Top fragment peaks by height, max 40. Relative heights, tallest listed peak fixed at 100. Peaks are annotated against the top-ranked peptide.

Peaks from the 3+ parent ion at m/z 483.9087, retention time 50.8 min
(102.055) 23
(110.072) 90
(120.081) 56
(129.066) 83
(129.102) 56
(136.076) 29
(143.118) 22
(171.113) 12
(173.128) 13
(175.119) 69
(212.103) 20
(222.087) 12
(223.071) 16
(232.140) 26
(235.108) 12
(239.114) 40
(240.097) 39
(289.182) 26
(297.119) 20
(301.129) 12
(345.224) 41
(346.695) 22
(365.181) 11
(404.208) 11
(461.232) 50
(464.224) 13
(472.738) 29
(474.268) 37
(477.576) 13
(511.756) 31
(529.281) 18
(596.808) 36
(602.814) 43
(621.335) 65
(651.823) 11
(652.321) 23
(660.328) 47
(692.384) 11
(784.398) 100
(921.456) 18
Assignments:
* 102.055 = a1
* 110.072 = imm H
* 120.081 = imm F
* 136.076 = imm Y
* 143.118 = int. GL-CO
* 171.113 = int. GL
* 175.119 = y1
* 232.140 = y2
* 239.114 = int. TH
* 240.097 = b2-H2O
* 297.119 = b3-H2O
* 301.129 = int. HY
* 345.224 = y3
* 461.232 = y7++
* 474.268 = y4
* 511.756 = y8++
* 596.808 = y10++
* 621.335 = y5
* 652.321 = y11-NH3++
* 784.398 = y6
* 921.456 = y7
Possible peptides: {"EQGLTHYFEIGR": 0.99}
Mods: none
Elemental formula: C65H96N18O20
Calculated monoisotopic mass: 1448.7048 Da
Cleavages seen: 9 of 11
Order not fixed by the main ion series: E1-Q2, G3-L4

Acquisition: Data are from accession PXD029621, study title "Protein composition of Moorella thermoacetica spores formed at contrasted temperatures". Organism of origin: Moorella thermoacetica ATCC 39073. Sample conditions: strain: ATCC 39073; material: spores; treatment: sporulation at 55 °C; medium: meat liver agar; extract: total spore protein extract. The digesting enzyme was trypsin. Peptides were fragmented with HCD and the spectra were recorded on Exactive Plus.